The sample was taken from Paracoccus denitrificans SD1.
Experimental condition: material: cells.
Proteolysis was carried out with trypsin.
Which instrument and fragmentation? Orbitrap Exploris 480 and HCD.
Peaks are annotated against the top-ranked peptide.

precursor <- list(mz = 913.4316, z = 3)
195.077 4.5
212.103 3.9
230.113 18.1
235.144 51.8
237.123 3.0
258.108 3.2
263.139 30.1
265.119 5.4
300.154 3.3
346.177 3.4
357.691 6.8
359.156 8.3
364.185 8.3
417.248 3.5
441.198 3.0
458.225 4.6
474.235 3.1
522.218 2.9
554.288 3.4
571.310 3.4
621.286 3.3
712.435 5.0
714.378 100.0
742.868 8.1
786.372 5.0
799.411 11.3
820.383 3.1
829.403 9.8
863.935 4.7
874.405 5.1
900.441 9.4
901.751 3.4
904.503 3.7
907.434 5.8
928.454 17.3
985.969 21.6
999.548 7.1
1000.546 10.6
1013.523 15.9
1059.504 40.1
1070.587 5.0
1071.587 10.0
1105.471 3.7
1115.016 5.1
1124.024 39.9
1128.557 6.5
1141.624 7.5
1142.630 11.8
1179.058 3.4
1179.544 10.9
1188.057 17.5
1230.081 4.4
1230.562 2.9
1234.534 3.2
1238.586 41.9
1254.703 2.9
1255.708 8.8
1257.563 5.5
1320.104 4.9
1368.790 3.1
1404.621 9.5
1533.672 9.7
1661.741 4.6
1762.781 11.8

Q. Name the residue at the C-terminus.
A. R, that is, arginine.

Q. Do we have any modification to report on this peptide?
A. None.

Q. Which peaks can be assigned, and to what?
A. a2 235.144, int. YT-CO 237.123, int. QE 258.108, b2 263.139, int. YT 265.119, int. DLA 300.154, b3-H2O 346.177, y6++ 357.691, int. TQE 359.156, b3 364.185, y3 417.248, b4-H2O 474.235, int. YTQE 522.218, b5 621.286, y6 714.378, y13++ 742.868, y14++ 799.411, y7 829.403, y15++ 863.935, y8 900.441, precursor-H2O+++ 907.434, y16++ 928.454, y17++ 985.969, y9 1013.523, y18++ 1059.504, y19-H2O++ 1115.016, y19++ 1124.024, y10 1128.557, y20-H2O++ 1179.058, y20-NH3++ 1179.544, y20++ 1188.057, y21++ 1238.586, y22++ 1320.104

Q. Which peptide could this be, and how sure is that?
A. VYTQEFDEEIRAEDLADPAELER
Estimated probability: 99%
Probable second peptide in the scan: QTDLLLAAGETPAAVNIK, 2+, precursor 913.01. Ions: b2 230.113, b4 458.225, b5 571.310, y7 712.435, y10 999.548, y11 1070.587, y12 1141.624, y13 1254.703